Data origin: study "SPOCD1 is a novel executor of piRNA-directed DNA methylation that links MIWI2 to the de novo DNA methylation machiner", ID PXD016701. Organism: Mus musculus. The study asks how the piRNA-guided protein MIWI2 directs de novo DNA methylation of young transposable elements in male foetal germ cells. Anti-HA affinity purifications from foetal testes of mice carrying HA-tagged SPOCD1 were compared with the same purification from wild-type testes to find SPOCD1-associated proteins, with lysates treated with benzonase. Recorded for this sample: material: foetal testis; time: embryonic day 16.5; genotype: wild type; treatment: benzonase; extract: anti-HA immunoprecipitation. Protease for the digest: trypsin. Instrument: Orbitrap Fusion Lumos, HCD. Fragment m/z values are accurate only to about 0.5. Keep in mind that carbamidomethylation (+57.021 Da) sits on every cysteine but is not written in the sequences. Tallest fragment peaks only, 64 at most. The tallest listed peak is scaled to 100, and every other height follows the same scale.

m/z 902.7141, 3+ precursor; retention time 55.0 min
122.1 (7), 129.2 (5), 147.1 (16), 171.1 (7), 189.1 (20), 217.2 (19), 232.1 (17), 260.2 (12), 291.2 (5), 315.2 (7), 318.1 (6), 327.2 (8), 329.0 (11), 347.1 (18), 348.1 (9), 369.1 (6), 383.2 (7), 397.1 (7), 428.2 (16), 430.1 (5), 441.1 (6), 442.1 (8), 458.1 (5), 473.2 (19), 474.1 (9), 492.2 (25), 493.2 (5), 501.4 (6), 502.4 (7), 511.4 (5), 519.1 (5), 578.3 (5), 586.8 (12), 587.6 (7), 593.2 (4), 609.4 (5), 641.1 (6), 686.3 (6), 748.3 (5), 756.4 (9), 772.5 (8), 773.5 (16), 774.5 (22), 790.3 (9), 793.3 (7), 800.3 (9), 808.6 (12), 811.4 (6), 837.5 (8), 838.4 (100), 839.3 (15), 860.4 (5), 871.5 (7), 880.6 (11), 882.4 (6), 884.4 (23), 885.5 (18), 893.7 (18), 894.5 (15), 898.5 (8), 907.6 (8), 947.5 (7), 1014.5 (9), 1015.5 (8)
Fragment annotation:
147.1: y1 +K
492.2: y4 +PTF
315.2: y5++ +H
686.3: y6 +G
773.5: y7 +S
860.4: y8 +S
947.5: y9 +S
907.6: y16++
217.2: b2 +SE
318.1: b3 +T
772.5: b14++
880.6: b16++ +DT
129.2: y1-H2O
756.4: y7-NH3
871.5: b16-H2O++
189.1: a2
493.2: y4 M+1
Plausible peptides:
1. SETSASDNTETYQEDTSSSGHPTFK | 0.90
PTMs: none
Formula: C110H164N30O50
Precursor error: -0.3 ppm
Explained intensity: 25%
Bonds covered: 11 of 24
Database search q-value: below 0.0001
Precursor neutral mass: 2705.120 Da
Order taken from the database: S1-E2, S4-T9, E10-E14, D15-T16, P22-F24